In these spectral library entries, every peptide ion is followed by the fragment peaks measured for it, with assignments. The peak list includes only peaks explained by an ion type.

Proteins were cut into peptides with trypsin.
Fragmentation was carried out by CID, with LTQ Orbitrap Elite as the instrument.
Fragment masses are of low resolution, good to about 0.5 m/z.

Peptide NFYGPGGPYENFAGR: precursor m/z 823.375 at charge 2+
407.2: 759 b3-H2O+
425.2: 1672 b3+
450.2: 366 y4+
482.3: 639 b4+
564.3: 884 y5+
582.7: 2510 y11++
611.4: 3257 y12++
618.4: 533 b6-H2O+
676.3: 1092 b7-NH3+ or y6-NH3+
692.9: 10000 y13++
766.4: 686 y14++
814.2: 1484 prec-H2O++
953.5: 3000 y8+
1010.5: 1937 y9+
1011.5: 391 y9+ isotope
1067.5: 786 y10+
1164.5: 6084 y11+
1165.6: 801 y11+ isotope
1221.5: 6572 y12+
1222.6: 1058 y12+ isotope
1384.7: 847 y13+
1414.7: 494 b13+
Estimated confidence: very strong